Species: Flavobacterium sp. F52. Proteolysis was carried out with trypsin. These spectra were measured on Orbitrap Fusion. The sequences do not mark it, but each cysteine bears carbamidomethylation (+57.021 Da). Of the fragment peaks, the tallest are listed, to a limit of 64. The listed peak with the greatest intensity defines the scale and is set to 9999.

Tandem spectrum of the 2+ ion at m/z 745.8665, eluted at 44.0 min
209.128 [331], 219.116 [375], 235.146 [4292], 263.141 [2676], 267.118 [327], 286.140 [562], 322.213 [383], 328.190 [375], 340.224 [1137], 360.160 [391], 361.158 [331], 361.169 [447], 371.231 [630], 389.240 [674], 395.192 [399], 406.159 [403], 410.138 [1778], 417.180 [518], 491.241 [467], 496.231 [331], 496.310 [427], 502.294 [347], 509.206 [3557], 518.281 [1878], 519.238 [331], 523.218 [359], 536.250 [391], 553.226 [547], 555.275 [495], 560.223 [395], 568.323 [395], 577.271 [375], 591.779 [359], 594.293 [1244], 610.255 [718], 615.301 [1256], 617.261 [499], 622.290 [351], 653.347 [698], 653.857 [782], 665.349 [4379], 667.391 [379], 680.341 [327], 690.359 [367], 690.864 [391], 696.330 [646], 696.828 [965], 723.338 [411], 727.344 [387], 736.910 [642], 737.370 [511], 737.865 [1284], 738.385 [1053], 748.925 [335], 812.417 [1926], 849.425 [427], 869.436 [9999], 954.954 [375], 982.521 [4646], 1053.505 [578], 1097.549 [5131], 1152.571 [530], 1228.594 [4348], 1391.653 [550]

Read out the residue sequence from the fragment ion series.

Precursor m/z 745.8665 at 2+ works out to 1489.718 Da neutral mass.

The y series goes from the C-terminus, and its starting value is water plus a proton (19.018):
y? 389.240: +370.222 = an open gap
y? 518.281: +129.041 = E
y? 665.349: +147.068 = F
y? 812.417: +147.068 = F
y? 869.436: +57.019 = G
y? 982.521: +113.085 = L/I
y? 1097.549: +115.028 = D
y? 1228.594: +131.045 = M
y? 1391.653: +163.059 = Y
Last y -> MH+ (whole peptide): 99.07 = V

b ions, from the N-terminus, starting at a proton (1.007):
b2 263.141: +262.134 = a gap that could be V + Y
b4 509.206: +246.065 = a gap that could be D + M
b5 622.290: +113.084 = L/I

Sequence with mass gaps: VYMDLGFFE{370.222}. Any L could be I.

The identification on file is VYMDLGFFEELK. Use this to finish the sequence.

- ELK: calculated 370.222, observed 370.222
Calculated mass 1489.716 Da; observed 1489.718 Da.

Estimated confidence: secure
Annotated peaks: a2 (235.146); b2 (263.141); DLG internal (286.140); MDL internal (360.160); y3-H2O (371.231); y3 (389.240); FEE internal (406.159); YMD internal (410.138); MDLG internal (417.180); b4 (509.206); y4 (518.281); YMDL internal (523.218); FFEE internal (553.226); a5 (594.293); b5 (622.290); y5 (665.349); y11(2+) (696.330); y11(2+) iso1 (696.828); y6 (812.417); y7 (869.436); y8 (982.521); y9 (1097.549); y10 (1228.594); y11 (1391.653)